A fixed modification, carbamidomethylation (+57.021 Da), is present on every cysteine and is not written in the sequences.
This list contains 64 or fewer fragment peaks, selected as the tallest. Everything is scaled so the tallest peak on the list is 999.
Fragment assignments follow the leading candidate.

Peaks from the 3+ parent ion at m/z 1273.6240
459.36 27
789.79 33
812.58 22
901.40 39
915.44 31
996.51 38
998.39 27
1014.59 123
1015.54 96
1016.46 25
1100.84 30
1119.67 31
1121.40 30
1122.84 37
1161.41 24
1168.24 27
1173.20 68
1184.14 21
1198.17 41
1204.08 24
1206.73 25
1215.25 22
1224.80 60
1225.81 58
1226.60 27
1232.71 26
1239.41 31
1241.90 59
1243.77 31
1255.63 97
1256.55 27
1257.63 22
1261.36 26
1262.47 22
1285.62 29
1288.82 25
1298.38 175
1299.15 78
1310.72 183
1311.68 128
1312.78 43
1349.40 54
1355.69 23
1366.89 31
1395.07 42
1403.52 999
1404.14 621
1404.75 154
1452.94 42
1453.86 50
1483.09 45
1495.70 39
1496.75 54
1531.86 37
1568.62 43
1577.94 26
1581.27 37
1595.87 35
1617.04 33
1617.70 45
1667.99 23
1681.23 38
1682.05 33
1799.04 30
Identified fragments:
mz,ion
459.36,y4
1310.72,y12
1577.94,y15
1298.38,y24^2
1403.52,y26^2
1452.94,y27^2
915.44,b10
1014.59,b11
1224.80,b13
1595.87,b16
996.51,b11-H2O
1206.73,b13-H2O
1015.54,b11+i
1225.81,b13+i
1311.68,y12+i
First choice: IIADSAASDAVPLPNCSDSNWGPGIPVDQLGLEPSQK [60%]
Neutral mass: 3817.850 Da

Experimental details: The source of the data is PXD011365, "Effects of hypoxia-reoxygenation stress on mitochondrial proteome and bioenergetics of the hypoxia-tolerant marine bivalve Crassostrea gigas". Sample from Magallana gigas. Sample details: material: gill mitochondria; extract: phosphoprotein-enriched mitochondrial proteins. Cleavage enzyme: trypsin. Fragments were measured at unit resolution, so match them within 0.5 m/z.